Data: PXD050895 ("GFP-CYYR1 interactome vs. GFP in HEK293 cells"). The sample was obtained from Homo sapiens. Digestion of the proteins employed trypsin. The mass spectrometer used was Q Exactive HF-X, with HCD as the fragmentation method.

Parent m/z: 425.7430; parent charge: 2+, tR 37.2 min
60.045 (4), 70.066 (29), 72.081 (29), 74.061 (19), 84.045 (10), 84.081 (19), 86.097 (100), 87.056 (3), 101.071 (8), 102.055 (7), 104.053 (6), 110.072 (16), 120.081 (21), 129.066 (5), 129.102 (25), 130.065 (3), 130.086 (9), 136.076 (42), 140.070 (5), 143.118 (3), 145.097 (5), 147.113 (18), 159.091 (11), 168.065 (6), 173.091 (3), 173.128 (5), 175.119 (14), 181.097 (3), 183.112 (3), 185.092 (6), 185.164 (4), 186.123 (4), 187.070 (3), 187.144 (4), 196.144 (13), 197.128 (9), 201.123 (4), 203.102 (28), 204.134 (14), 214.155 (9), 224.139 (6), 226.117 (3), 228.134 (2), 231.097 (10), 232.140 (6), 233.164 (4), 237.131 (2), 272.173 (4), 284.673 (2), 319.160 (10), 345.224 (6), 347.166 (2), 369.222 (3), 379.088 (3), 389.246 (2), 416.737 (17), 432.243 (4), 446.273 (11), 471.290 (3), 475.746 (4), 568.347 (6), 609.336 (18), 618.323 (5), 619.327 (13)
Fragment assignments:
175.119,y1
232.140,y2
345.224,y3
446.273,y4
609.336,y5
224.139,b2-H2O
101.071,a1
214.155,a2
416.737,p-H2O++
74.061,immonium T
84.045,immonium Q-NH3
86.097,immonium L/I
136.076,immonium Y
Best match: QIYTLGR [confident, 99%]
Mods: none | Chemical formula: C38H63N11O11 | Calculated monoisotopic mass: 849.4709 Da | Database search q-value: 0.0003 | Organism: Homo sapiens | Measured neutral mass: 849.471 Da | Stretches of unproven order: Q1-I2